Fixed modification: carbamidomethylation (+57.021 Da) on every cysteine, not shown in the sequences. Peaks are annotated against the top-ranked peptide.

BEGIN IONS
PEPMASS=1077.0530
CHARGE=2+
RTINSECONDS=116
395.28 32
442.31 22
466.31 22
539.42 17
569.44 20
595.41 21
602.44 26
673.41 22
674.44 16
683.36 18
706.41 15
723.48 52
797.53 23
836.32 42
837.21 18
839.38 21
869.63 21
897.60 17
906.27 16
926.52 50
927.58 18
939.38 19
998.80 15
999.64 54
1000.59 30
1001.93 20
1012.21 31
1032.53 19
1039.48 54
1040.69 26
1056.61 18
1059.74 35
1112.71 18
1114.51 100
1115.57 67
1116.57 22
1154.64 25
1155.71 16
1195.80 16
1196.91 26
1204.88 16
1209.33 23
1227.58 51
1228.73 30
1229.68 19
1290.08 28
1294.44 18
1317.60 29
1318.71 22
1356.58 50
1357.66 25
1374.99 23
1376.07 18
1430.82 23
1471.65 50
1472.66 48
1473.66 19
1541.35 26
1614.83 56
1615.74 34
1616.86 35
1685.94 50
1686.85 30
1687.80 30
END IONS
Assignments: 395.28 [y(3)]; 466.31 [y(4)]; 539.42 [b(6)]; 595.41 [y(5)]; 706.41 [y(6)-17]; 723.48 [y(6)]; 797.53 [b(8)]; 836.32 [y(7)]; 837.21 [y(7) isotope]; 926.52 [b(9)]; 927.58 [b(9) isotope]; 999.64 [y(8)]; 1000.59 [y(8) isotope]; 1039.48 [b(10)]; 1114.51 [y(9)]; 1115.57 [y(9) isotope]; 1154.64 [b(11)]; 1155.71 [b(11) isotope]; 1227.58 [y(10)]; 1228.73 [y(10) isotope]; 1317.60 [b(12)]; 1318.71 [b(12) isotope]; 1356.58 [y(11)]; 1357.66 [y(11) isotope]; 1430.82 [b(13)]; 1471.65 [y(12)]; 1472.66 [y(12) isotope]; 1614.83 [y(13)]; 1615.74 [y(13) isotope]; 1685.94 [y(14)]; 1686.85 [y(14) isotope]
Candidates:
1. LGLALAE(+14.02)DEIDYLQEAFTK (fairly confident)
Mass error: -1.2 ppm
Share of listed intensity explained: 62%
Cleavages seen: 12 of 18
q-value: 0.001

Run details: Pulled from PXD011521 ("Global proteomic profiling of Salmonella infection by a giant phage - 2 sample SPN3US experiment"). Proteins were cut into peptides with trypsin. Instrument of acquisition: LTQ Orbitrap Velos. Fragment masses are of low resolution, good to about 0.5 m/z.